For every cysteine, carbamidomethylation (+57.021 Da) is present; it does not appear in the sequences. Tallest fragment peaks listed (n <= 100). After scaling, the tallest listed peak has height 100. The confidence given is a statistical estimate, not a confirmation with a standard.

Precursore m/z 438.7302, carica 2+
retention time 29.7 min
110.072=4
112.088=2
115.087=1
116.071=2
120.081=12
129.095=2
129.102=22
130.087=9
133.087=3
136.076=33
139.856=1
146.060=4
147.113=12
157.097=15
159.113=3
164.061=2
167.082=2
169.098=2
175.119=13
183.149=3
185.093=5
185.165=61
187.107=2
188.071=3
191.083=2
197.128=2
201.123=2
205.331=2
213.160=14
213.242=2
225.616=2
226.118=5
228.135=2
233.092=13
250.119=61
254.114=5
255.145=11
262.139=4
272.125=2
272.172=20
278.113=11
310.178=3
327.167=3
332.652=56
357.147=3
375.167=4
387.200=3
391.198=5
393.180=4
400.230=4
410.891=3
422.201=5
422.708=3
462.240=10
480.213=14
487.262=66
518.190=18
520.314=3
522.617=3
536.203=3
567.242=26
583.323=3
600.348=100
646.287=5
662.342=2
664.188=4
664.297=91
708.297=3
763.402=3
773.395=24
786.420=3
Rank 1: VLPSSMDK 99%
PTMs: none
Formula: C37H65N9O13S
Calculated monoisotopic mass: 875.4423 Da
Share of listed intensity explained: 41%
Protein: Uncharacterized protein KIAA1671 (KIAA1671, Q9BY89)
Position in protein: 1771-1778
Organism: Homo sapiens
Interpreted peaks: y1-H2O = 129.10 | y1-NH3 = 130.09 | y1 = 147.11 | a2 = 185.17 | b2 = 213.16 | int(PSS-H2O) = 254.11 | y2 = 262.14 | int(PSS) = 272.13 | y6++ = 332.65 | y3-H2O = 375.17 | y3 = 393.18 | y4 = 480.21 | int(PSSMD) = 518.19 | y5 = 567.24 | y6-H2O = 646.29 | y6 = 664.30

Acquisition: This one is from Homo sapiens. The protease used was trypsin. Precursors were fragmented using HCD.